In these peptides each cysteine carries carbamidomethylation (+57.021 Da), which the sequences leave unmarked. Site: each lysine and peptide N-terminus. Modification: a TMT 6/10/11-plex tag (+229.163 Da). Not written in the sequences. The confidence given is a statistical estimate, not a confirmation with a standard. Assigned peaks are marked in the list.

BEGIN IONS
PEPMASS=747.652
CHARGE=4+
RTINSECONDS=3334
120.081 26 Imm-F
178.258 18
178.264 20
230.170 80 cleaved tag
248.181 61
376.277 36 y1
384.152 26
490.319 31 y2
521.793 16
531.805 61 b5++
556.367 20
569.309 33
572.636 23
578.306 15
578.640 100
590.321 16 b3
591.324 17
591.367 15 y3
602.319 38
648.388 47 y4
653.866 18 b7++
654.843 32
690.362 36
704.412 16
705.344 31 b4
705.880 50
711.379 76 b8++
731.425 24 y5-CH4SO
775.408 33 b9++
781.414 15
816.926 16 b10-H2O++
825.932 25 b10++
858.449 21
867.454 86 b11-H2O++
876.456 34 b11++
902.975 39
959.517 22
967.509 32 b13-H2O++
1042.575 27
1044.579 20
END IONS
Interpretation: MQTDKPFDQTTISLQM(ox)GTNK, high, 99%
Matched intensity: 51%; Cleavages seen: 12 of 19; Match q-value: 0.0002; Order taken from the database: M1-T3, P6-F7, I12-M16

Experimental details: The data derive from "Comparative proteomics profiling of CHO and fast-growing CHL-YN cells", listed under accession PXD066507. Sample source (organism): Cricetulus griseus. Conditions of this sample: tmt channels: CHO-K1-IgG cells, CHL-YN-IgG cells, lung tissue (triplicates); fraction: 12. Digest: trypsin. Instrument and fragmentation method: Orbitrap Fusion Lumos, HCD.